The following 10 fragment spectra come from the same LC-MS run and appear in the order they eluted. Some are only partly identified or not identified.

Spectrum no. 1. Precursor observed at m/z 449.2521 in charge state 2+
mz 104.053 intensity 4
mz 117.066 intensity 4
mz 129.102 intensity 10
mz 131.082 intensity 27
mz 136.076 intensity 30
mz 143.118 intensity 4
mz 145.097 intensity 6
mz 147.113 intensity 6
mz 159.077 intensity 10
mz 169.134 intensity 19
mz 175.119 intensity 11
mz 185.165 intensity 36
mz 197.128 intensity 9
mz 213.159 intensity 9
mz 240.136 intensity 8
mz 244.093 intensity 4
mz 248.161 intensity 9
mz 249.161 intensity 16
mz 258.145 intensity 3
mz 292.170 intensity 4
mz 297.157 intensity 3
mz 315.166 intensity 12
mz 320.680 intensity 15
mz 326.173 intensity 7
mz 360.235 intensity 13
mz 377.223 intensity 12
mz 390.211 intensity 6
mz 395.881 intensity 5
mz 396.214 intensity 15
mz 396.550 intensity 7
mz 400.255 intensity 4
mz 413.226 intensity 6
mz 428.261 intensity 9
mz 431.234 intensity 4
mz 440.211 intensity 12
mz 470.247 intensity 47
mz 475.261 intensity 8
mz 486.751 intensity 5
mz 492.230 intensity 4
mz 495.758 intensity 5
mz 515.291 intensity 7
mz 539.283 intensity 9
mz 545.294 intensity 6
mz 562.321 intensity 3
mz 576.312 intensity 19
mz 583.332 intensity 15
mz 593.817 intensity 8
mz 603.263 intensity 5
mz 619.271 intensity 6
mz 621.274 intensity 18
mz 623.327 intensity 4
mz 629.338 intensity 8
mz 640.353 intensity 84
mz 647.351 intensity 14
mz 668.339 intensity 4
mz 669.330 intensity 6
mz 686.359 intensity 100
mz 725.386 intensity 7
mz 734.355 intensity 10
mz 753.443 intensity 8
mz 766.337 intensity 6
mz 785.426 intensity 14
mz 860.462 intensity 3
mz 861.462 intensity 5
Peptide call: GSIGIGHTR (0.99)
Backbone bonds with an ion: 6 of 8
Protein match: Glutamine--fructose-6-phosphate aminotransferase [isomerizing] (glmS, F0RES2)
Species: Cellulophaga lytica
Matched peaks: 117.066 a2, 175.119 y1, 240.136 b3-H2O, 258.145 b3, 292.170 y5^2, 297.157 b4-H2O, 315.166 b4, 320.680 y6^2, 377.223 y7^2, 413.226 y3, 470.247 y4, 583.332 y5, 623.327 y6-NH3, 640.353 y6, 753.443 y7
Looks chimeric with: SAPVENVATDGKR, charge 3, m/z 448.57; its peaks: 159.077 b2, 360.235 y3, 475.261 y4, 576.312 y5, 647.351 y6, 860.462 y8

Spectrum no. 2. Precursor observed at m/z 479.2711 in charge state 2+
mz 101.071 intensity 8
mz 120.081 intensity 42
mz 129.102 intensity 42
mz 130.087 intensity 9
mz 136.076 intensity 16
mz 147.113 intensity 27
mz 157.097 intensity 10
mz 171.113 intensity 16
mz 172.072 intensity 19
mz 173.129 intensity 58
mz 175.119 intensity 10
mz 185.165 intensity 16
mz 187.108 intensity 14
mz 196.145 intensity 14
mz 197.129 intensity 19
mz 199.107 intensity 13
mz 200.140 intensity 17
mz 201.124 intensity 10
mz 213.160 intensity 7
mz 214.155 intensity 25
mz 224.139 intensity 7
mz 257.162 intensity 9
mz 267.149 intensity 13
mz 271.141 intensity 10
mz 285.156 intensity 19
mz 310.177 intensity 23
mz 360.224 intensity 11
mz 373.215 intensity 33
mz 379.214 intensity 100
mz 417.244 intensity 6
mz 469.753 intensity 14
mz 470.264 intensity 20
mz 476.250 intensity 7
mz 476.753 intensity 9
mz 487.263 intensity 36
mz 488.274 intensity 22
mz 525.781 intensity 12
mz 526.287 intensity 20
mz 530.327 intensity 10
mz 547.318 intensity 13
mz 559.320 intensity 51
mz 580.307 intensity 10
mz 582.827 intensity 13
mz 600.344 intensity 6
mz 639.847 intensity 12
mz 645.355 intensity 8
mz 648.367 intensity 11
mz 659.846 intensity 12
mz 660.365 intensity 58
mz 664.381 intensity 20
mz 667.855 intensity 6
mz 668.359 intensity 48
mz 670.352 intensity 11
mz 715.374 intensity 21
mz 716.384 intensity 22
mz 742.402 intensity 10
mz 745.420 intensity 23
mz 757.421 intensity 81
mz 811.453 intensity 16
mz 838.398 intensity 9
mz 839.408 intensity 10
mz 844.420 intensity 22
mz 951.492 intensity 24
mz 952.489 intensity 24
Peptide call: SIPTAAIER (0.99)
Backbone bonds with an ion: 6 of 8
Protein match: Outer membrane insertion C-terminal signal (Celly_1643, F0RAC3)
Species: Cellulophaga lytica
Matched peaks: 173.129 a2, 175.119 y1, 201.124 b2, 379.214 y7^2, 417.244 y3, 470.264 b5, 488.274 y4, 559.320 y5, 660.365 y6, 757.421 y7
Looks chimeric with: QIDIPTNR, charge 2, m/z 478.76; its peaks: 487.263 y4, 600.344 y5, 668.359 b6, 715.374 y6

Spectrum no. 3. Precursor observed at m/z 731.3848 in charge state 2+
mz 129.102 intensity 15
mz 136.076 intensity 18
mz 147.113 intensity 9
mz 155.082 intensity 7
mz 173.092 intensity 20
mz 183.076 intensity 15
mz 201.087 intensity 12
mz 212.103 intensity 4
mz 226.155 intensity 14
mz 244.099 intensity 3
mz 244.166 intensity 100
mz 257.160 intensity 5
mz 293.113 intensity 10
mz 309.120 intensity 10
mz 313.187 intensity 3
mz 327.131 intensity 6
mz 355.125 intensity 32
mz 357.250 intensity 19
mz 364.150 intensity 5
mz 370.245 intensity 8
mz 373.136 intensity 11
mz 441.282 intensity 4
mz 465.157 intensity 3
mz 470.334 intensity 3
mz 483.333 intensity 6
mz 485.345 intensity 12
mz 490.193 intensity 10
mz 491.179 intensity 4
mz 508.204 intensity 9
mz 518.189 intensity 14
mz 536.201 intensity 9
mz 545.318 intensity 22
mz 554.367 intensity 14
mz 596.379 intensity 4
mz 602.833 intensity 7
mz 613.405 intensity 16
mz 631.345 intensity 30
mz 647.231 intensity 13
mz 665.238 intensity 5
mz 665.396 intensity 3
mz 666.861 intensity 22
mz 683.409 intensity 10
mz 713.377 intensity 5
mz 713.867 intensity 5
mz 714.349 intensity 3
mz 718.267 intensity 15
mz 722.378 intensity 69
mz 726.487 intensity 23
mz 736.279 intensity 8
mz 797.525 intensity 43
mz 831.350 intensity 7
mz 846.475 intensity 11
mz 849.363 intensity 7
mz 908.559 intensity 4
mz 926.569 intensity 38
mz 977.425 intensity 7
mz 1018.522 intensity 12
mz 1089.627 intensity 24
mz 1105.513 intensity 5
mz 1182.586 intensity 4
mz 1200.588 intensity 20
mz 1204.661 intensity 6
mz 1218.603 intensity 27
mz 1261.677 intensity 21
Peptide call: EAGDYEALQKLPK (0.99)
Backbone bonds with an ion: 12 of 12
Protein match: Small ribosomal subunit protein uS14 (rpsN, F0RF05)
Species: Cellulophaga lytica
Matched peaks: 129.102 y1-H2O, 136.076 Imm-Y, 147.113 y1, 173.092 a2, 183.076 b2-H2O, 201.087 b2, 226.155 y2-H2O, 244.166 y2, 257.160 int(QK), 293.113 int(YE), 313.187 int(ALQ), 355.125 b4-H2O, 357.250 y3, 364.150 int(YEA), 370.245 int(LQK), 373.136 b4, 441.282 int(ALQK), 483.333 int(LQKL), 485.345 y4, 508.204 a5, 518.189 b5-H2O, 536.201 b5, 545.318 y9^2, 596.379 y5-NH3, 602.833 y10^2, 613.405 y5, 631.345 y11^2, 647.231 b6-H2O, 665.238 b6, 666.861 y12^2, 718.267 b7-H2O, 722.378 precursor-H2O^2, 726.487 y6, 736.279 b7, 797.525 y7, 831.350 b8-H2O, 849.363 b8, 908.559 y8-H2O, 926.569 y8, 977.425 b9, 1089.627 y9, 1105.513 b10, 1200.588 b11-H2O, 1204.661 y10, 1218.603 b11, 1261.677 y11

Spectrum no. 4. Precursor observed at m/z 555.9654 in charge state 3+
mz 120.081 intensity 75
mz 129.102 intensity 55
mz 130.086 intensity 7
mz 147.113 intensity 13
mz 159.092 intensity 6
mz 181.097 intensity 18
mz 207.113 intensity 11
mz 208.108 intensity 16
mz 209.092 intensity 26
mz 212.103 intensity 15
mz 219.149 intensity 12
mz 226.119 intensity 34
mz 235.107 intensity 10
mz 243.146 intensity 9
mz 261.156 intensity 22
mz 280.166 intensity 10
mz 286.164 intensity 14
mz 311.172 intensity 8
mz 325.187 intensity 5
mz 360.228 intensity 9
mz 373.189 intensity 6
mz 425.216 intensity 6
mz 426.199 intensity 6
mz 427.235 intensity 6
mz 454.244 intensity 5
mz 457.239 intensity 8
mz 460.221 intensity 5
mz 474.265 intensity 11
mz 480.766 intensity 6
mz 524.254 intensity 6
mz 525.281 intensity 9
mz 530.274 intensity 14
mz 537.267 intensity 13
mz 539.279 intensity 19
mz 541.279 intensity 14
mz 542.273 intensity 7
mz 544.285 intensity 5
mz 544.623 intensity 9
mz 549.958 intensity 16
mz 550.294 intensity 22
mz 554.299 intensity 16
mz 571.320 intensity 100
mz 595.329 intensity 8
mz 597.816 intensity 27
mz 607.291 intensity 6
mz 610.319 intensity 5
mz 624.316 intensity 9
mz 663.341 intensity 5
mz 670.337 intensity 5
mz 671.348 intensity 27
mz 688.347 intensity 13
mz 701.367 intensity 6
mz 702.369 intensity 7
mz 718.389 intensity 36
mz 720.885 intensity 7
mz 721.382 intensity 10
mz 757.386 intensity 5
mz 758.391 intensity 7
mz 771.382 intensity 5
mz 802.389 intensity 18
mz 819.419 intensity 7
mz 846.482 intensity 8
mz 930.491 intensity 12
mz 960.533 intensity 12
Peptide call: QPVFSFNKFPNVNK (0.99)
Backbone bonds with an ion: 12 of 13
Protein match: Carbamoyl-phosphate synthase, large subunit (Celly_0164, F0RGH4)
Species: Cellulophaga lytica
Matched peaks: 120.081 Imm-F, 129.102 y1-H2O, 130.086 y1-NH3, 147.113 y1, 207.113 int(FS-CO), 208.108 b2-H2O, 209.092 b2-NH3, 212.103 int(PN), 226.119 b2, 235.107 int(FS), 243.146 y2-H2O, 261.156 y2, 286.164 y5^2, 311.172 int(PNV), 325.187 b3, 360.228 y3, 425.216 int(PNVN), 454.244 b4-H2O, 457.239 y4-NH3, 474.265 y4, 480.766 y8^2, 539.279 b9-H2O^2, 541.279 b5-H2O, 549.958 precursor-H2O^3, 550.294 precursor-H2O^3 iso1, 554.299 y9^2, 571.320 y5, 597.816 y10^2, 671.348 y11^2, 688.347 b6-H2O, 701.367 y6-NH3, 718.389 y6, 720.885 y12^2, 721.382 y12^2 iso1, 802.389 b7-H2O, 846.482 y7, 930.491 b8-H2O, 960.533 y8

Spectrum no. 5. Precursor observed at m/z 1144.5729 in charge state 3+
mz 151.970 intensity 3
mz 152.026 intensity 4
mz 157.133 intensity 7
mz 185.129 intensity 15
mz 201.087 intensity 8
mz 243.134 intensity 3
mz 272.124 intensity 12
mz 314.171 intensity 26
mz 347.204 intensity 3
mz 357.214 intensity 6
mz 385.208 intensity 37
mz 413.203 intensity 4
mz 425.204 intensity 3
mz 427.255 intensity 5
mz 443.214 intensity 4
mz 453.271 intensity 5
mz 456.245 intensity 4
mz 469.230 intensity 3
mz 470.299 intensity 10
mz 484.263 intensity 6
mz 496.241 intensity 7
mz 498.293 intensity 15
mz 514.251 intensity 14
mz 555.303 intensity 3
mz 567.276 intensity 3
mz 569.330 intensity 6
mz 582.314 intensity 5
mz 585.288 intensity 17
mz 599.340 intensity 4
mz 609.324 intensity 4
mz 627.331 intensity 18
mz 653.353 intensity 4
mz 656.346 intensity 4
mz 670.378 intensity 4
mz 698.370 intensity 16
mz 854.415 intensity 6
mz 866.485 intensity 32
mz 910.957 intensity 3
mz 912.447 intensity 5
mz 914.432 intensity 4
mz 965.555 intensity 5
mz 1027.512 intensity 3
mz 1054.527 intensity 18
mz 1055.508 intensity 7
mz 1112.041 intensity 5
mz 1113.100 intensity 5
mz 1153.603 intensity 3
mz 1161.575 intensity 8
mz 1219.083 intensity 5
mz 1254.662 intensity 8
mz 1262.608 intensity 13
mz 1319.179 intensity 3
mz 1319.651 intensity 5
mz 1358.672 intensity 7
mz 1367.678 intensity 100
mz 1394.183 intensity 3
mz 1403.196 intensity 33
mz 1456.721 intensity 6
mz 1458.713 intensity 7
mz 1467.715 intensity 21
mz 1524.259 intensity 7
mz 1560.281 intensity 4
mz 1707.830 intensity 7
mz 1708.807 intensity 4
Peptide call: LAEALEAPISDVDGMVIGGHSDTGMVPLTAHATR (0.99)
Backbone bonds with an ion: 22 of 33
Protein match: Malate dehydrogenase (mdh, F0RGC3)
Species: Cellulophaga lytica
Matched peaks: 157.133 a2, 185.129 b2, 201.087 int(AE), 243.134 int(LE), 272.124 int(AEA), 314.171 b3, 347.204 y3, 357.214 a4, 385.208 b4, 413.203 int(PISD), 443.214 int(EALE), 470.299 a5, 484.263 y4, 498.293 b5, 555.303 y5, 599.340 a6, 609.324 b6-H2O, 627.331 b6, 656.346 y6, 670.378 a7, 698.370 b7, 854.415 y17^2, 866.485 y8, 910.957 y18^2, 965.555 y9, 1054.527 y21^2, 1112.041 y22^2, 1153.603 y11, 1161.575 y23^2, 1219.083 y24^2, 1254.662 y12, 1262.608 y25^2, 1358.672 y27-H2O^2, 1367.678 y27^2, 1394.183 y28-H2O^2, 1403.196 y28^2, 1456.721 y14, 1458.713 y29-H2O^2, 1467.715 y29^2, 1524.259 y30^2, 1707.830 y17

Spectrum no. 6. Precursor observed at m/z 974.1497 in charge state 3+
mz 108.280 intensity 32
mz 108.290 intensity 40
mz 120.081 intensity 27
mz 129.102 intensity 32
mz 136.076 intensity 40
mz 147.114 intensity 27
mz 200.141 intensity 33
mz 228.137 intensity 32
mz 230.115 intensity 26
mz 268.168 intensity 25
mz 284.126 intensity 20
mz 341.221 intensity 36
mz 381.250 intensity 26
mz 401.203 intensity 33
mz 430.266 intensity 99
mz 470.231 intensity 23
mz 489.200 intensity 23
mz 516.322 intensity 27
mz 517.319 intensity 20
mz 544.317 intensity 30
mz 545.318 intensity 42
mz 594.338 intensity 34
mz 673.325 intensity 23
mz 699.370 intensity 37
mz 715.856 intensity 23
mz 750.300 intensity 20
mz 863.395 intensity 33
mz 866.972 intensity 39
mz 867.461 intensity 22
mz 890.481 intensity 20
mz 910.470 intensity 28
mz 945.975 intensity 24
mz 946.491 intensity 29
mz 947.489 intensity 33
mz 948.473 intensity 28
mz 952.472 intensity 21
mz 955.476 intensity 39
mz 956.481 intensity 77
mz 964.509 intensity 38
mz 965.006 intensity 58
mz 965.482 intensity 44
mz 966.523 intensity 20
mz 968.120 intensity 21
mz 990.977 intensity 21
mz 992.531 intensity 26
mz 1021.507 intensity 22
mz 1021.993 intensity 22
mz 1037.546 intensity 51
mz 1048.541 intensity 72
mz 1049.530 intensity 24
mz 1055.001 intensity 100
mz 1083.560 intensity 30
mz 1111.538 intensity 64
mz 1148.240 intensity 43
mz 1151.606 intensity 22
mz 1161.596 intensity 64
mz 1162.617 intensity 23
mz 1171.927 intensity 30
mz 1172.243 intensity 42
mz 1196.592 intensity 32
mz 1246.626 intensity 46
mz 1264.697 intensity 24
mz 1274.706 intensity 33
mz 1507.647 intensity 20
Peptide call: AQDTLAVIPDSSYAEIYSATIDFC[+71.0371]KK (0.60); else something unlisted (0.40)
Matched peaks: 120.081 Imm-F, 129.102 y1-H2O, 136.076 Imm-Y, 147.114 y1, 699.370 b7, 1055.001 y18^2, 1083.560 y9, 1111.538 y19^2, 1196.592 y21^2, 1246.626 y10

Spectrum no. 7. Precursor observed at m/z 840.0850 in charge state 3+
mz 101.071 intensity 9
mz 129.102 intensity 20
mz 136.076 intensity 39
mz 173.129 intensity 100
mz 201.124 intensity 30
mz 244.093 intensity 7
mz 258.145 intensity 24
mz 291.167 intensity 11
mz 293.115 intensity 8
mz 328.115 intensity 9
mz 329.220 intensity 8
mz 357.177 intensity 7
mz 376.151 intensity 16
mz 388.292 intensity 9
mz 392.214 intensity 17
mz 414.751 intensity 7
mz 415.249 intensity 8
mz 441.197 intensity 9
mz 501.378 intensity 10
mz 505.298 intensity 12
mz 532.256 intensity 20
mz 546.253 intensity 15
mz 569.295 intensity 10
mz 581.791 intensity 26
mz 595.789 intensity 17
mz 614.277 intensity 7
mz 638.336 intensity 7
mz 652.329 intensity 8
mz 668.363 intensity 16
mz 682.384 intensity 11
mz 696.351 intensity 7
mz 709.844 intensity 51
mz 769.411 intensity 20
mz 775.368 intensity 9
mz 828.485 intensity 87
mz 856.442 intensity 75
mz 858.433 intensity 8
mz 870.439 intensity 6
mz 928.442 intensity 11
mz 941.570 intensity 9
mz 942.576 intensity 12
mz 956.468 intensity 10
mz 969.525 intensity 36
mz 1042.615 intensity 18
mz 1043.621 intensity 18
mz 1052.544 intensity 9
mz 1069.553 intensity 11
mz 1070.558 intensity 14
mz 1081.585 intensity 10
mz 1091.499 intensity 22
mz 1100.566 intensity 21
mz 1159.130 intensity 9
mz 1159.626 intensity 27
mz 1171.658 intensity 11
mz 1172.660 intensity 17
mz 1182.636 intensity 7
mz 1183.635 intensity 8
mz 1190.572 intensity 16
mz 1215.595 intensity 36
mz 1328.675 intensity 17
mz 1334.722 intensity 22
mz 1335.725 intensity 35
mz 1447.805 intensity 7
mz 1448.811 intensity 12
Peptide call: TPANTEKDAYVLDMISTYLTSGK (0.99)
Backbone bonds with an ion: 13 of 22
Protein match: Peptidase M16 domain protein (Celly_1021, F0RE88)
Species: Cellulophaga lytica
Matched peaks: 129.102 y1-H2O, 136.076 Imm-Y, 291.167 y3, 392.214 y4, 505.298 y5, 546.253 b10^2, 595.789 b11^2, 614.277 b6, 652.329 b12^2, 668.363 y6, 709.844 b13^2, 769.411 y7, 775.368 b14^2, 856.442 y8, 928.442 b9, 969.525 y9, 1091.499 b10, 1100.566 y10, 1190.572 b11, 1215.595 y11, 1328.675 y12
Looks chimeric with: TVGVENLDQLIYETIPDDIKLK, charge 3, m/z 839.46; its peaks: 201.124 b2, 258.145 b3, 388.292 y3, 501.378 y4, 828.485 y7, 941.570 y8, 956.468 b9, 1042.615 y9, 1069.553 b10, 1171.658 y10, 1182.636 b11, 1334.722 y11, 1447.805 y12

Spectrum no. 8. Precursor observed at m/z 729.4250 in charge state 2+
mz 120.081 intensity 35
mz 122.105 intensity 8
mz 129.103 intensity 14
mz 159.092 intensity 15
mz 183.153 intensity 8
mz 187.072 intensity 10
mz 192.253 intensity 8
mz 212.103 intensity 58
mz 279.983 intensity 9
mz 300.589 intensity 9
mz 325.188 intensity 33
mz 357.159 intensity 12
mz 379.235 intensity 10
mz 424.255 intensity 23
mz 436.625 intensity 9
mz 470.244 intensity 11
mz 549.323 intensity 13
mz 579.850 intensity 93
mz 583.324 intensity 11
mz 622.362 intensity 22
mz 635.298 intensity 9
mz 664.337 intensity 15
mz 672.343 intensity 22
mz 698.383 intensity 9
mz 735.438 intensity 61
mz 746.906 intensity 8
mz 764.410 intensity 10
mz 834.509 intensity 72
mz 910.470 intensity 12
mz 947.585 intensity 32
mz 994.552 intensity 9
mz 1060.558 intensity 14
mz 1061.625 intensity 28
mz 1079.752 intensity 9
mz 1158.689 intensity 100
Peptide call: DAIPNIVLNTLFK (0.99)
Backbone bonds with an ion: 7 of 12
Protein match: DNA gyrase subunit A (gyrA, F0RHG5)
Species: Cellulophaga lytica
Matched peaks: 120.081 Imm-F, 129.103 y1-H2O, 187.072 b2, 212.103 int(PN), 325.188 int(IPN), 424.255 int(PNIV), 579.850 y10^2, 622.362 y5, 735.438 y6, 834.509 y7, 947.585 y8, 1061.625 y9, 1158.689 y10

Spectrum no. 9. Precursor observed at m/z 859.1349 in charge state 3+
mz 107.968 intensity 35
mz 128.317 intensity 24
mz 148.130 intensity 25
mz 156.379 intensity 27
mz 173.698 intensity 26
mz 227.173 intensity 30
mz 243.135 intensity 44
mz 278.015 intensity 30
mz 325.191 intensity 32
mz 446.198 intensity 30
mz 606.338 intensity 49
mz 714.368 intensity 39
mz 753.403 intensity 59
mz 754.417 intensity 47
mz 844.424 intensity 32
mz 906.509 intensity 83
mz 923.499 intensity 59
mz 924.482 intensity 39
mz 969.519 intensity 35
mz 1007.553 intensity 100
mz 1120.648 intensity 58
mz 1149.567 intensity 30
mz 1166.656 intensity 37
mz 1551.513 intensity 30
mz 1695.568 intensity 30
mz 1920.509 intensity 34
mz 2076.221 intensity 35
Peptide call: IEVGNISMPLNSSLITGAQSLFGVK (0.60); else something unlisted (0.40)
Matched peaks: 243.135 b2, 844.424 b8, 906.509 y9, 923.499 y18-NH3^2, 1007.553 y10, 1120.648 y11

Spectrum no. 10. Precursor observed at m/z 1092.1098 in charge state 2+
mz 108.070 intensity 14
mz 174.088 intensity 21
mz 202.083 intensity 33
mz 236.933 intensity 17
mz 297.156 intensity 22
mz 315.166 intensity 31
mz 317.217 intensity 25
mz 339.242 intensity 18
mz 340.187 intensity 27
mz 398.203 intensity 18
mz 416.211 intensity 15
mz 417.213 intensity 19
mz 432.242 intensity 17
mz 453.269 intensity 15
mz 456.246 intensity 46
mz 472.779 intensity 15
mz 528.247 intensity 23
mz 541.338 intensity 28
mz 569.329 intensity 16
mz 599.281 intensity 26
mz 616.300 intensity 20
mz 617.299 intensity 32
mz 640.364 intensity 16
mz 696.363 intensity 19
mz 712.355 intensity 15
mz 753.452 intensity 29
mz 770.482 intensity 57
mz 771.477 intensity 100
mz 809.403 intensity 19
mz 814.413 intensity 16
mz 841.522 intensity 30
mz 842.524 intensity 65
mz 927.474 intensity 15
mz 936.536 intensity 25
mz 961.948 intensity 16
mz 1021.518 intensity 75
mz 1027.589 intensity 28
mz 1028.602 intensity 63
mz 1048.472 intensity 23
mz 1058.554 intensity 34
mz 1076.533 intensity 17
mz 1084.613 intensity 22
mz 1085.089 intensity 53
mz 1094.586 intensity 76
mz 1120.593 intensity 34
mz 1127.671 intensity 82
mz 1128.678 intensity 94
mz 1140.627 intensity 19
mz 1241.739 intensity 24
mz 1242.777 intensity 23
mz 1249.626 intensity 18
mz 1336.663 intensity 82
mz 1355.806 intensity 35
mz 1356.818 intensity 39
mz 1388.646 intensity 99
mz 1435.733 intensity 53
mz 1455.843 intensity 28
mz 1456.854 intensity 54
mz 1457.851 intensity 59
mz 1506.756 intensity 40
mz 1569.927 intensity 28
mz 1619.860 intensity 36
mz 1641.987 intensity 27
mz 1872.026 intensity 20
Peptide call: NSITEALTNIVWAPLKDGLK (0.90)
Backbone bonds with an ion: 9 of 19
Protein match: Phosphoribosylformylglycinamidine synthase (purL, F0RIM6)
Species: Cellulophaga lytica
Matched peaks: 174.088 a2, 202.083 b2, 297.156 b3-H2O, 315.166 b3, 317.217 y3, 398.203 b4-H2O, 416.211 b4, 432.242 y4, 616.300 b6, 712.355 b7-NH3, 753.452 y7-NH3, 770.482 y7, 841.522 y8, 1027.589 y9

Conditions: The study's record names Cellulophaga lytica and Pseudosulfitobacter pseudonitzschiae. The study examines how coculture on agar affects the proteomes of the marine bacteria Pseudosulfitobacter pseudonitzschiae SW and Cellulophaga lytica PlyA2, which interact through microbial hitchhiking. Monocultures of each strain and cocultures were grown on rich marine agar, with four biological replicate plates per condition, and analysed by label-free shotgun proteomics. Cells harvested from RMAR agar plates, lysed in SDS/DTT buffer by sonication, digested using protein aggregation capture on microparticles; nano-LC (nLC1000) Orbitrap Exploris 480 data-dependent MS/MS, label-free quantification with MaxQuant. Sample conditions: material: cells from agar colonies; medium: RMAR agar (1.2% agar). The proteins had been digested by trypsin. How were the spectra acquired? On Orbitrap Exploris 480, using HCD.